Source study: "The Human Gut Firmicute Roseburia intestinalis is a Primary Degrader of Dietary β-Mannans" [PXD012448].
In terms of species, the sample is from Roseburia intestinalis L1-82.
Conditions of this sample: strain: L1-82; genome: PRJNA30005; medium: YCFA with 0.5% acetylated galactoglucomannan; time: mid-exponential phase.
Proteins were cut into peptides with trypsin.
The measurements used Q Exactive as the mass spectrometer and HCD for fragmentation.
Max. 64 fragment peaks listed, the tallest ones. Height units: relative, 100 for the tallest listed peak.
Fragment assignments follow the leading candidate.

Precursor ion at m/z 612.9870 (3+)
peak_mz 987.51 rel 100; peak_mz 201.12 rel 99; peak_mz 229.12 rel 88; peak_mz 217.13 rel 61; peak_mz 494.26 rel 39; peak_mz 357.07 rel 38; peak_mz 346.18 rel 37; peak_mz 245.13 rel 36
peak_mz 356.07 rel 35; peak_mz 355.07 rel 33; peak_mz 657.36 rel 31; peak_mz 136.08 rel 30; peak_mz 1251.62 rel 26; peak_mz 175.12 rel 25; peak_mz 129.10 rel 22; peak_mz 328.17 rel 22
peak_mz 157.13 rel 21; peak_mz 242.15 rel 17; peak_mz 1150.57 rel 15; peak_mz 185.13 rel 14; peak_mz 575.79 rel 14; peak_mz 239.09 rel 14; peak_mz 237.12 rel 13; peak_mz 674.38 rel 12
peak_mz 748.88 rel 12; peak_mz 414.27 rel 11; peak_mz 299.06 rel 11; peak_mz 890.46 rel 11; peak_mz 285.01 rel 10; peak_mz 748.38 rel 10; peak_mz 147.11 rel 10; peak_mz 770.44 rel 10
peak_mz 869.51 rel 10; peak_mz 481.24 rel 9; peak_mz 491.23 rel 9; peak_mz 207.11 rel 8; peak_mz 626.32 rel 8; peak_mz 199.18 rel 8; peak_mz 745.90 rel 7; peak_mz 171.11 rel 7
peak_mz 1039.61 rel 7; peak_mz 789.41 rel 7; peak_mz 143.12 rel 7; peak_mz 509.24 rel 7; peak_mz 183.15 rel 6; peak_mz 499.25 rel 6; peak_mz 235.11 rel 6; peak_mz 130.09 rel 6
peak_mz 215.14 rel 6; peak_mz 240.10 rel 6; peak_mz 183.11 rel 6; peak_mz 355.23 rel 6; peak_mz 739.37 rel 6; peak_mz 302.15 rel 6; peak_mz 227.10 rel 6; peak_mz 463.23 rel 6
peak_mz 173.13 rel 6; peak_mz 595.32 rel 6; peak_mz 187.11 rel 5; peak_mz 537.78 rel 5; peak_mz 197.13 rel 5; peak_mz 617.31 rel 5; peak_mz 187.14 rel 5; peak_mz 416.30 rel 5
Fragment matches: 175.12 y1, 416.30 y3, 674.38 y5, 789.41 y6, 890.46 y7, 987.51 y8, 494.26 y8²⁺, 1150.57 y9, 575.79 y9²⁺, 1251.62 y10, 626.32 y10²⁺, 748.38 y12²⁺, 499.25 y12³⁺, 229.12 b2, 657.36 y5-NH3, 617.31 y10-H2O²⁺, 739.37 y12-H2O²⁺, 201.12 a2, 217.13 internal PF-CO, 245.13 internal PF, 328.17 internal PFT-H2O, 346.18 internal PFT, 509.24 internal PFTY, 136.08 imm. Y, 748.88 y12²⁺ 13C
Likeliest peptide: DLIPFTYPTDEELKR
Confidence: 0.99
Calculated mass: 1835.9305 Da
Precursor error: +4.7 ppm
Share of listed intensity explained: 63%
Another precursor seems to contribute: AIGLVIPELNGK/2 at m/z 612.37, with 147.11 y1, 185.13 b2, 242.15 b3, 355.23 b4, 770.44 y7, 869.51 y8, 1039.61 y10